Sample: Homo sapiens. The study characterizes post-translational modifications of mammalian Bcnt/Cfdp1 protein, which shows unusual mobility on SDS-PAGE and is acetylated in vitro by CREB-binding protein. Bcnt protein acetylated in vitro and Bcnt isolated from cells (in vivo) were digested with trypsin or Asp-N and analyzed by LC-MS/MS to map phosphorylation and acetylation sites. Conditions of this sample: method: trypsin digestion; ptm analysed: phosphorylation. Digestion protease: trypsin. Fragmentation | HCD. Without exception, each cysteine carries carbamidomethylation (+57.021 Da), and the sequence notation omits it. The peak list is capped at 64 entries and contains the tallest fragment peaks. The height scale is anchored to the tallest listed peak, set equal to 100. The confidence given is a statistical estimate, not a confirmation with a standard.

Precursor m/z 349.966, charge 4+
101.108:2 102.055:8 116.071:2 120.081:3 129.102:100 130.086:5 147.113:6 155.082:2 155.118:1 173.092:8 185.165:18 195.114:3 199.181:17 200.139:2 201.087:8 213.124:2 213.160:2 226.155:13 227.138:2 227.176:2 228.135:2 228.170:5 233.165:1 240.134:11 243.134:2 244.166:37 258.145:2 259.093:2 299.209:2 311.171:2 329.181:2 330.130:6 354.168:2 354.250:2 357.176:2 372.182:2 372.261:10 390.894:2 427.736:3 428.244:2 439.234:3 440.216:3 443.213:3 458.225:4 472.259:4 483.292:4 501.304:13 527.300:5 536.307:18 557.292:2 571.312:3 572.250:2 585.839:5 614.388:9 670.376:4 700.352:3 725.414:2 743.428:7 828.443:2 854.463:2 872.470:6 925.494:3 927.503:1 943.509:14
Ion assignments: 147.11: y1, 244.17: y2, 372.26: y3, 501.30: y4, 614.39: y5, 743.43: y6, 872.47: y7, 943.51: y8, 472.26: y8(2+), 536.31: y9(2+), 585.84: y10(2+), 390.89: y10(3+), 227.18: b2, 129.10: y1-H2O, 130.09: y1-NH3, 226.16: y2-H2O, 227.14: y2-NH3, 354.25: y3-H2O, 483.29: y4-H2O, 725.41: y6-H2O, 854.46: y7-H2O, 427.74: y7-H2O(2+), 925.49: y8-H2O, 527.30: y9-H2O(2+), 199.18: a2, 173.09: int AE-CO, 185.17: int LV-CO, 200.14: int KA, 201.09: int AE, 213.16: int LV, 228.17: int VK, 240.13: int EK-H2O, 243.13: int EL, 258.15: int EK, 259.09: int EE, 299.21: int VKA, 311.17: int KAE-H2O, 329.18: int KAE, 330.13: int AEE, 443.21: int AEEL, 458.23: int KAEE, 101.11: imm. K, 102.06: imm. E
Peptide call: LLVKAEELEKPK - 99%
Modified residues: none
Molecular formula: C64H113N15O19
Bond coverage: 10 of 11
Source protein: Craniofacial development protein 1 (CFDP1, Q9UEE9)
Taxon: Homo sapiens
Order taken from the database: none